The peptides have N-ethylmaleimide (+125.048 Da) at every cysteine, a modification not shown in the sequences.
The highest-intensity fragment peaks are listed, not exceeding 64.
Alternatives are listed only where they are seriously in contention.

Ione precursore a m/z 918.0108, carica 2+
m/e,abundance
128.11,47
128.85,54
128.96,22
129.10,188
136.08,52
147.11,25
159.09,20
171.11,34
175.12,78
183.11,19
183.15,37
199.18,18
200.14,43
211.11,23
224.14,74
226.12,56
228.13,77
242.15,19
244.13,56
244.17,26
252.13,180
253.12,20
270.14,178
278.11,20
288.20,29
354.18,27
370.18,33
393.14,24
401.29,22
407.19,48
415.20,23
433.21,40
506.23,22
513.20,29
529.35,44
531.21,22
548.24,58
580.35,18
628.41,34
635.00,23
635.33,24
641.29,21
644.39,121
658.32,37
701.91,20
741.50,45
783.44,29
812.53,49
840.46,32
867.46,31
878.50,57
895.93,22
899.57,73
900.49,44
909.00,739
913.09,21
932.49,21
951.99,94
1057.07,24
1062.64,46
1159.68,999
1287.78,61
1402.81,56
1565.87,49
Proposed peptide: [Acetyl]-LNYDKPYSALVQIIR, leaning
What each peak is: {"1159.68": "y10", "909.00": "parent-H2O++", "252.13": "b2-H2O", "270.14": "b2", "644.39": "y11++", "175.12": "y1", "228.13": "internal VQ", "899.57": "y8", "1287.78": "y11", "548.24": "b4", "1402.81": "y12", "244.13": "internal DK", "136.08": "immonium Y", "1565.87": "y13", "812.53": "y7", "407.19": "internal YDK", "128.11": "a1", "1062.64": "y9", "741.50": "y6", "529.35": "y4", "200.14": "internal VQ-CO", "433.21": "b3", "658.32": "b5-H2O", "628.41": "y5", "840.46": "y14++", "783.44": "y13++", "288.20": "y2", "393.14": "internal NYD", "415.20": "b3-H2O", "401.29": "y3", "531.21": "b4-NH3", "701.91": "y12++", "253.12": "b2-NH3", "278.11": "internal NY", "242.15": "a2", "580.35": "y10++"}

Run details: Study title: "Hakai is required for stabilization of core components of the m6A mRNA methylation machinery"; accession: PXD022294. The analysed material came from Drosophila melanogaster. Recorded for this sample: strain: S2R+; material: cells; genotype: control knockdown (lacZ dsRNA). Digest: trypsin. Setup: Q Exactive Plus, HCD.